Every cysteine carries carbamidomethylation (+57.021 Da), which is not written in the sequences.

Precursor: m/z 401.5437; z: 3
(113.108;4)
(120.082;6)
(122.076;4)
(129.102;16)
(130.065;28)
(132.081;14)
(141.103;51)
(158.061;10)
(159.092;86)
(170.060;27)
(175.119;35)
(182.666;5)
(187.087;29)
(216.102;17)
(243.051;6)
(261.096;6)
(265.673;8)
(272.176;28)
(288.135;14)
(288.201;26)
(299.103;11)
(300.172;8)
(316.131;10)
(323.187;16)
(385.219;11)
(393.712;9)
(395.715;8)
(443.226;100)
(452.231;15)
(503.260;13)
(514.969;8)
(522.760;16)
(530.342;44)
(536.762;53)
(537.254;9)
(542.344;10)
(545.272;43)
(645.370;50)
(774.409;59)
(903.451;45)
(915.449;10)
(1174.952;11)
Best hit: LWEEDKNLR
P(correct): 99%
Modified residues: none
Chemical formula: C53H83N15O17
Precursor mass error: +0.1 ppm
Share of listed intensity explained: 66%
Source protein: Telomeric repeat-binding factor 1 (TERF1, P54274)
Protein positions: 384-392
Fragment annotation:
m/z 159.092: immonium W
m/z 175.119: y1
m/z 265.673: y4(2+)
m/z 272.176: a2
m/z 288.135: internal WE-CO
m/z 288.201: y2
m/z 300.172: b2
m/z 316.131: internal WE
m/z 323.187: y5(2+)
m/z 385.219: y3-NH3
m/z 443.226: y7-H2O(2+)
m/z 452.231: y7(2+)
m/z 530.342: y4
m/z 536.762: y8-NH3(2+)
m/z 545.272: y8(2+)
m/z 645.370: y5
m/z 774.409: y6
m/z 903.451: y7

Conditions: Biological source: Homo sapiens. The peptide ions were fragmented by HCD.